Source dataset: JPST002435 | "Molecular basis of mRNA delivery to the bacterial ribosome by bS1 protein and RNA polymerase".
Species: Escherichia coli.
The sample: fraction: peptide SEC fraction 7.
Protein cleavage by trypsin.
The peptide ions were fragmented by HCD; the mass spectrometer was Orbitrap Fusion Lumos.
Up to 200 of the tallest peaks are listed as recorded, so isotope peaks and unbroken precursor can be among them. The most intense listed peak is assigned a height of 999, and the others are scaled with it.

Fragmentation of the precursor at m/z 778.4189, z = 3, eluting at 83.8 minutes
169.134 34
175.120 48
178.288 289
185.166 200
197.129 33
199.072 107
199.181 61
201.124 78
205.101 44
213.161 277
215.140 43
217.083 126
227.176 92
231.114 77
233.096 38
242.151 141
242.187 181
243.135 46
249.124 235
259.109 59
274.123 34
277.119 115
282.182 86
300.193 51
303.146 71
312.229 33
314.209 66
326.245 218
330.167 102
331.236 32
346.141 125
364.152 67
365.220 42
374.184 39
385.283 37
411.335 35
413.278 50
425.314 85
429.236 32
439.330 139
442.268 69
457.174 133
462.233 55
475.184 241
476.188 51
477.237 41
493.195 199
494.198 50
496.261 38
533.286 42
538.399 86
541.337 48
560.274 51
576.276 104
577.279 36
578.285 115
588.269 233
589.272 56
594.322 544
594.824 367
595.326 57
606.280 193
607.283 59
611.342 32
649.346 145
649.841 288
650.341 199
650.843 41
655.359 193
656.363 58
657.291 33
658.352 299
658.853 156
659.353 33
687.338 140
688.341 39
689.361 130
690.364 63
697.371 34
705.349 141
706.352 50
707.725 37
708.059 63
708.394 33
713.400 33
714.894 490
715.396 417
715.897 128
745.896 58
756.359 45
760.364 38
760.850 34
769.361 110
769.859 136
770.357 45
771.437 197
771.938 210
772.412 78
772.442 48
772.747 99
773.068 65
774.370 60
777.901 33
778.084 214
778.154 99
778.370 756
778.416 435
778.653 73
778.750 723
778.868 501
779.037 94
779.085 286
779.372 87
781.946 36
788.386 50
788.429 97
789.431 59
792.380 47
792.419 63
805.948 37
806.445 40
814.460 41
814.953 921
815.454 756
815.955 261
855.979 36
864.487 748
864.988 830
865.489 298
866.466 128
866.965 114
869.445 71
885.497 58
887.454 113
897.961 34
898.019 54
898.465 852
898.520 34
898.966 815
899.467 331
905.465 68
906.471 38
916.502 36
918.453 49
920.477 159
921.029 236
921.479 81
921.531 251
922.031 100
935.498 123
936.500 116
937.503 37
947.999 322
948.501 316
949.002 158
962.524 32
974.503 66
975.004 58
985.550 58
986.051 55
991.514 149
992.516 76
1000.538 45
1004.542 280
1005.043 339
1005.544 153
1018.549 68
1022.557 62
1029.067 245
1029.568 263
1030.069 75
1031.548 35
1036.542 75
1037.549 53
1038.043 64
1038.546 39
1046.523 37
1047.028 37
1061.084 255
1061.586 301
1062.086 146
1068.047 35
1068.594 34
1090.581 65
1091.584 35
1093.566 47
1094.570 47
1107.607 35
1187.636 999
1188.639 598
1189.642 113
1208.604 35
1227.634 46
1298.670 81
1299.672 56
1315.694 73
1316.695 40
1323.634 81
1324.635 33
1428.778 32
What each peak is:
303.146: y(2) +HF
374.184: y(3) +A
655.359: y(6) +PAI
792.419: y(7) +H
920.477: y(9) +GA
991.514: y(10) +A
496.261: y(10)(2+)
1090.581: y(11) +V
1187.636: y(12) +P
594.322: y(12)(2+)
1315.694: y(13) +Q
658.352: y(13)(2+)
1428.778: y(14) +L
714.894: y(14)(2+)
771.437: y(15)(2+) +L
814.953: y(16)(2+) +S
864.487: y(17)(2+) +V
921.029: y(18)(2+) +I
985.550: y(19)(2+) +E
1029.067: y(20)(2+) +S
277.119: b(2) +EF
364.152: b(3) +S
493.195: b(4) +E
606.280: b(5) +I
705.349: b(6) +V
792.380: b(7) +S
905.465: b(8) +L
1018.549: b(9) +L
1298.670: y(13)-NH3
649.841: y(13)-NH3(2+)
805.948: y(16)-H2O(2+)
806.445: y(16)-NH3(2+)
855.979: y(17)-NH3(2+)
259.109: b(2)-H2O
346.141: b(3)-H2O
475.184: b(4)-H2O
588.269: b(5)-H2O
687.338: b(6)-H2O
774.370: b(7)-H2O
887.454: b(8)-H2O
1000.538: b(9)-H2O
249.124: a(2)
578.285: a(5)
772.412: precursor-H2O(3+)
778.416: precursor(3+)
169.134: internal PV-CO
185.166: internal IV-CO
197.129: internal PV
199.072: internal SE-H2O
199.181: internal LL-CO
201.124: internal SL
213.161: internal IV
215.140: internal EI-CO
217.083: internal SE
227.176: internal LL
242.151: internal LQ
243.135: internal EI
282.182: internal PAI
300.193: internal IVS
314.209: internal SLL
330.167: internal SEI
413.278: internal IVSL
429.236: internal SEIV
442.268: internal SLLQ
477.237: internal FSEI
533.286: internal PVAGAH
476.188: b(4)-H2O M+1
494.198: b(4) M+1
589.272: b(5)-H2O M+1
594.824: y(12)(2+) M+1
595.326: y(12)(2+) M+2
607.283: b(5) M+1
650.341: y(13)-NH3(2+) M+1
650.843: y(13)-NH3(2+) M+2
656.363: y(6) M+1
658.853: y(13)(2+) M+1
659.353: y(13)(2+) M+2
688.341: b(6)-H2O M+1
706.352: b(6) M+1
715.396: y(14)(2+) M+1
715.897: y(14)(2+) M+2
771.938: y(15)(2+) M+1
772.442: y(15)(2+) M+2
772.747: precursor-H2O(3+) M+1
778.750: precursor(3+) M+1
779.085: precursor(3+) M+2
815.454: y(16)(2+) M+1
815.955: y(16)(2+) M+2
864.988: y(17)(2+) M+1
865.489: y(17)(2+) M+2
906.471: b(8) M+1
921.479: y(9) M+1
921.531: y(18)(2+) M+1
922.031: y(18)(2+) M+2
986.051: y(19)(2+) M+1
992.516: y(10) M+1
1029.568: y(20)(2+) M+1
1030.069: y(20)(2+) M+2
1091.584: y(11) M+1
1188.639: y(12) M+1
1189.642: y(12) M+2
1299.672: y(13)-NH3 M+1
1316.695: y(13) M+1
Candidate sequences:
  EFSEIVSLLQPVAGAHPAIAHF (prob. 99%)
Modifications: none | Chemical formula: C109H165N27O30 | Error: +5.7 ppm | Intensity explained: 61% | Backbone bonds with an ion: 16 of 21 | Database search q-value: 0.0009 | Protein match: Mannose-6-phosphate isomerase (manA, P00946) | Location: 150-171 | Measured neutral mass: 2332.235 Da | Order not fixed by the main ion series: E1-F2, G14-A15, P17-I19, H21-F22